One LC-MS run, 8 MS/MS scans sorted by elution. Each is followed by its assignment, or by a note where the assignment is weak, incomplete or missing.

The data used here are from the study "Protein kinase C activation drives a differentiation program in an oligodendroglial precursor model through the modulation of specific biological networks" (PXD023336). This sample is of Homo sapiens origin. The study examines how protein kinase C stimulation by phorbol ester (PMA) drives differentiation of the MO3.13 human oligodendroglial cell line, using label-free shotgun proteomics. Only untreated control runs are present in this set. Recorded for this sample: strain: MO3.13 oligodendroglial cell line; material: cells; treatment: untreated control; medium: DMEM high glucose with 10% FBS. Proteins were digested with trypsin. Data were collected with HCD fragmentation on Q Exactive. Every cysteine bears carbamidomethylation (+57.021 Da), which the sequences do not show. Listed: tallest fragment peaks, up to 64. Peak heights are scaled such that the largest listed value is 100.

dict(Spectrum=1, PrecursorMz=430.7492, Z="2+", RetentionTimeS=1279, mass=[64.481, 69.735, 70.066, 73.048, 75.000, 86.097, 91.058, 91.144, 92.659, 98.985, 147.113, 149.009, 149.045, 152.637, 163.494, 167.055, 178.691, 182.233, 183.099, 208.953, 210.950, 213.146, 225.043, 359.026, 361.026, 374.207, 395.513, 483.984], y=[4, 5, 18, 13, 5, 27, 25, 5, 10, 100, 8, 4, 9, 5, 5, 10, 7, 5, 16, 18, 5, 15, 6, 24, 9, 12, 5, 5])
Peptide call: LLM(ox)KDPK 0.85 or none of these 0.15
Formula: C38H69N9O11S; Bond coverage: 2 of 6; Order not fixed by the main ion series: L1-M3, K4-P6
Fragment assignments: imm(L/I) (86.097); imm(P) (70.066); b3 (374.207); y1 (147.113)

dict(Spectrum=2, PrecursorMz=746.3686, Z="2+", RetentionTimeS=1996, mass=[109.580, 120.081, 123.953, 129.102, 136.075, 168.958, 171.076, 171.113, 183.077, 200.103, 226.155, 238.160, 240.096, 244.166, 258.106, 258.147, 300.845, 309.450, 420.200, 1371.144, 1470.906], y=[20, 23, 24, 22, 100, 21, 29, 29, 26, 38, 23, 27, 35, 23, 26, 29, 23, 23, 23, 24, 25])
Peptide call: KEPSSCTCLKGPK 0.60 or none of these 0.40
Fragment assignments: b2 (258.147); y2 (244.166); y2-H2O (226.155); y1-H2O (129.102)

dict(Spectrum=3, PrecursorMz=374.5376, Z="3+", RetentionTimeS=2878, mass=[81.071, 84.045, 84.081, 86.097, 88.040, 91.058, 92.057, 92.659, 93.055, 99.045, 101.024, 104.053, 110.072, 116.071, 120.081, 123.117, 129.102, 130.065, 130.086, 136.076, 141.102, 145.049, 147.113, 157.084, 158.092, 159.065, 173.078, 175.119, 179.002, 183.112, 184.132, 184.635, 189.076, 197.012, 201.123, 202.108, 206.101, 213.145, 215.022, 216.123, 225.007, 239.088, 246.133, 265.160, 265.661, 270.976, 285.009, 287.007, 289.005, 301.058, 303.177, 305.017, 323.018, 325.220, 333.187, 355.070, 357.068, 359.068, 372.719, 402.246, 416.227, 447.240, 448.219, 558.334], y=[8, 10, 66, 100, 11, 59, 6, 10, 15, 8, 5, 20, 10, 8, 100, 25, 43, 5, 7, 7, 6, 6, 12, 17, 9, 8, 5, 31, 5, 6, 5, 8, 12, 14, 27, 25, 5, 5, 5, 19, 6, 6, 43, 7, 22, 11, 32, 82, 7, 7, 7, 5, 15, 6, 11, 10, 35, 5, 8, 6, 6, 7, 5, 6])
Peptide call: SLYTNLPASR 0.80 or none of these 0.20
Fragment assignments: imm(L/I) (86.097); y1 (175.119); b2 (201.123); y3 (333.187); y1-NH3 (158.092); imm(Y) (136.076); b2-H2O (183.112)

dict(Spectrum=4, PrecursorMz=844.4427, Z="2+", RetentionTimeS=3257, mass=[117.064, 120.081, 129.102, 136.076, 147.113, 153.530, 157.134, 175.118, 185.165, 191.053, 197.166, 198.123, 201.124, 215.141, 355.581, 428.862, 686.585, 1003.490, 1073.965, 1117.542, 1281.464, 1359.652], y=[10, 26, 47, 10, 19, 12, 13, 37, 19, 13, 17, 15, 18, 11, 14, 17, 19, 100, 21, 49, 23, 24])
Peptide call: KSLELNPNNSTAMLR 0.90
Formula: C70H122N22O24S; Bond coverage: 4 of 14; Order not fixed by the main ion series: K1-L3, E4-L5, P7-L14
Fragment assignments: y9 (1003.490); y10 (1117.542); y1 (175.118); y12 (1359.652); internal-SL (201.124); b2-H2O (198.123)

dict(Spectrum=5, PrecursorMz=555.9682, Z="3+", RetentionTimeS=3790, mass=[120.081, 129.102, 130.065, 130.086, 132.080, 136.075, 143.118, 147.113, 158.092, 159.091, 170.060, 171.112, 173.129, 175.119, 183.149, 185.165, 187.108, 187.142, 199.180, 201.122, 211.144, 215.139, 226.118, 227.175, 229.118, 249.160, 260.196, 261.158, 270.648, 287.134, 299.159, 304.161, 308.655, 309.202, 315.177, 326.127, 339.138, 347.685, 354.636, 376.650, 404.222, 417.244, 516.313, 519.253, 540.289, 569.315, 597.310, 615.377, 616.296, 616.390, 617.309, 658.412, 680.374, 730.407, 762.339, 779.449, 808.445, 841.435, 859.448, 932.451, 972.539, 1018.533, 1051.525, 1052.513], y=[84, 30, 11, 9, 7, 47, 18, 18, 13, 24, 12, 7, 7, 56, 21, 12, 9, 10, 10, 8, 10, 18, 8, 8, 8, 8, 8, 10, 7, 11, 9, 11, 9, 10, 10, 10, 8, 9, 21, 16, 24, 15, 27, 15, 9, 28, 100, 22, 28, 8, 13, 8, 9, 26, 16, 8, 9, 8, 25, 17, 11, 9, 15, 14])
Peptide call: VSLM(ox)GLEILSAFVDR 0.90
Formula: C74H124N18O23S; Bond coverage: 5 of 14; Order not fixed by the main ion series: V1-S2, L3-I8, A11-D14
Fragment assignments: imm(F) (120.081); y1 (175.119); b8 (859.448); y7²⁺ (404.222); y4-NH3 (519.253); y1-NH3 (158.092); y5²⁺ (304.161); b9 (972.539); y6²⁺ (347.685); b2 (187.108); b8-H2O (841.435)

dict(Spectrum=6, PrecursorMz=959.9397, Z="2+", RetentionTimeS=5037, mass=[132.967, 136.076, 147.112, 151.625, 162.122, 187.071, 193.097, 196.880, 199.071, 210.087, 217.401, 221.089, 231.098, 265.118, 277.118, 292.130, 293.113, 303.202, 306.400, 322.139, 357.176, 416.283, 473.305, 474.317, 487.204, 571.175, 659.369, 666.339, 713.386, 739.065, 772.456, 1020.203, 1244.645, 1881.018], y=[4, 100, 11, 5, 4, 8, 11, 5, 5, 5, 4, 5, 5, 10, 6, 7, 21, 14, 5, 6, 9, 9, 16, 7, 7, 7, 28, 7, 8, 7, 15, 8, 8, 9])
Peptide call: TGYESGEYEMLGEGLGVK 0.90
Formula: C83H127N19O31S; Bond coverage: 7 of 17; Order not fixed by the main ion series: T1-Y3, E4-M10, G12-E13, G16-V17
Fragment assignments: imm(Y) (136.076); y7 (659.369); internal-YE (293.113); y5 (473.305); y8 (772.456); y3 (303.202); y1 (147.112); internal-YE-CO (265.118); internal-LGEG (357.176); y4 (416.283); internal-GE (187.071); b3 (322.139)

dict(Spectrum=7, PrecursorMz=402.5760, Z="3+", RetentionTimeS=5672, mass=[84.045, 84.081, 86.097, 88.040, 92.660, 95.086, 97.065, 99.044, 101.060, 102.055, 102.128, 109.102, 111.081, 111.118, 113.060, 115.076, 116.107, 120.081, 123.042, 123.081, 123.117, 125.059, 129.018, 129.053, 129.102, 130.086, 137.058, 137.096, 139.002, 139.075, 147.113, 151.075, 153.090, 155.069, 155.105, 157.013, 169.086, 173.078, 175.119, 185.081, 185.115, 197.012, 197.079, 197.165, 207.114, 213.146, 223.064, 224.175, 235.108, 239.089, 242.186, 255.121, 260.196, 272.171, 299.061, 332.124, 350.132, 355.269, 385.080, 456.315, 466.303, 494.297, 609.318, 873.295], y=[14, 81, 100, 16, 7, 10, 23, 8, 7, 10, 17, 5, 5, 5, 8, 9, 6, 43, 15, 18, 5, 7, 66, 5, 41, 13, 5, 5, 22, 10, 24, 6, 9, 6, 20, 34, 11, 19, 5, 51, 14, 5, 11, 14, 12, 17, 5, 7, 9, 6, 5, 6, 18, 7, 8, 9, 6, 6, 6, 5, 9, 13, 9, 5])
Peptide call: KLLELDSFLK 0.99
Formula: C57H96N12O16; Bond coverage: 6 of 9; Order not fixed by the main ion series: K1-L2, E4-L5, S7-F8
Fragment assignments: imm(L/I) (86.097); imm(K-NH3) (84.081); imm(F) (120.081); y1-H2O (129.102); y1 (147.113); y2 (260.196); imm(D) (88.040); imm(E-H2O) (84.045); y1-NH3 (130.086); y4 (494.297); imm(E) (102.055); b4-H2O (466.303); y5 (609.318); internal-DSF-H2O (332.124); b2-H2O (224.175); b3 (355.269); internal-DSF (350.132); b2 (242.186)

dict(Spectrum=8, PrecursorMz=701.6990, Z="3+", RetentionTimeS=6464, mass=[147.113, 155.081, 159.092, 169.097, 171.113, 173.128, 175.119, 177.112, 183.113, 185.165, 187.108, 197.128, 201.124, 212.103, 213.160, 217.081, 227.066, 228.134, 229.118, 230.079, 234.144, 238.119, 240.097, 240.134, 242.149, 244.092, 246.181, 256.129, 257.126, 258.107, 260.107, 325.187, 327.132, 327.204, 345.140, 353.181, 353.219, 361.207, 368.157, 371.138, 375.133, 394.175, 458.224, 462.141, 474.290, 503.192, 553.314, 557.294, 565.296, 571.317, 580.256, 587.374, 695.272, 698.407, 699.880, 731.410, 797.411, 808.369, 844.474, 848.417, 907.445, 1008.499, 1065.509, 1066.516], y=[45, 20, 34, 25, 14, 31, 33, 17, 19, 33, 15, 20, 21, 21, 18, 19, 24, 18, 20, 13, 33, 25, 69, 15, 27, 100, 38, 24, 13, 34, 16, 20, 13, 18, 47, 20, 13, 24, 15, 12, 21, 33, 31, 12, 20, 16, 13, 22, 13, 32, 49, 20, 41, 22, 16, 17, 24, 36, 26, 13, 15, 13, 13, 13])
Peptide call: ISEQIVIGTPGTVLDWCSK 0.99
Formula: C93H151N23O30S; Bond coverage: 12 of 18; Order not fixed by the main ion series: I1-S2, E3-Q4, V6-P10
Fragment assignments: y4 (580.256); internal-SEQ (345.140); y1 (147.113); y5 (695.272); y6 (808.369); imm(W) (159.092); y2 (234.144); y3 (394.175); b5 (571.317); a2 (173.128); b4 (458.224); internal-GTP-H2O (238.119); internal-GTP (256.129); b2 (201.124); b2-H2O (183.113); y7 (907.445); y9 isotope (1066.516); y8 (1008.499); y9 (1065.509); internal-SEQ-H2O (327.132)